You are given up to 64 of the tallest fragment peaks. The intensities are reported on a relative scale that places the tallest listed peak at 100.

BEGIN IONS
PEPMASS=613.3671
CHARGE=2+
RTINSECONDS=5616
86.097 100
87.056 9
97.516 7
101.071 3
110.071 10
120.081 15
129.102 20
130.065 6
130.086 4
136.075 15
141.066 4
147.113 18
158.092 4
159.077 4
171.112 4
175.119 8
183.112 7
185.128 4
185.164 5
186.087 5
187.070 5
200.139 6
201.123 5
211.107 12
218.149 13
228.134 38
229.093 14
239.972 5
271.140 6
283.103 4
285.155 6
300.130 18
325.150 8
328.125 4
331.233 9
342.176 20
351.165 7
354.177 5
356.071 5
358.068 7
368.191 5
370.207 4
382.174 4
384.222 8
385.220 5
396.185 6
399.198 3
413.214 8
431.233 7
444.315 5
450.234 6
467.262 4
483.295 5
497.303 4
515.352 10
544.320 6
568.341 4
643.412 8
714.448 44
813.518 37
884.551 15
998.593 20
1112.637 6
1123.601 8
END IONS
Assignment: INNAVAQALLAK
How sure: 0.99
Not ruled out: -
PTMs: none
Theoretical neutral mass: 1224.7190 Da
Bonds covered: 11 of 11
Measured neutral mass: 1224.720 Da
Residues the ladder does not order: none
Interpreted peaks: immonium L/I = 86.097 | immonium N = 87.056 | immonium Q = 101.071 | y_1-H2O = 129.102 | y_1-NH3 = 130.086 | y_1 = 147.113 | NA-CO internal = 158.092 | AV internal = 171.112 | AL internal = 185.128 | NA internal = 186.087 | a_2 = 200.139 | y_2-NH3 = 201.123 | b_2-NH3 = 211.107 | y_2 = 218.149 | b_2 = 228.134 | NN internal = 229.093 | AQA internal = 271.140 | NAV internal = 285.155 | NNA internal = 300.130 | b_3-NH3 = 325.150 | y_3 = 331.233 | b_3 = 342.176 | AVAQ internal = 370.207 | AQAL internal = 384.222 | a_4 = 385.220 | b_4-NH3 = 396.185 | NNAV internal = 399.198 | b_4 = 413.214 | y_4 = 444.315 | y_5 = 515.352 | y_6 = 643.412 | y_7 = 714.448 | y_8 = 813.518 | y_9 = 884.551 | y_10 = 998.593 | y_11 = 1112.637

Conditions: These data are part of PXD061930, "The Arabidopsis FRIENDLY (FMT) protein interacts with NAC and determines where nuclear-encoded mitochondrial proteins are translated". In terms of species, the sample is from Arabidopsis thaliana. Sample details: material: seedlings; time: 8 days growth, 6 h biotin labelling; medium: liquid medium; extract: streptavidin-purified biotinylated proteins, on-bead trypsin digest. The digestion used trypsin. Spectrometer: Q Exactive Plus.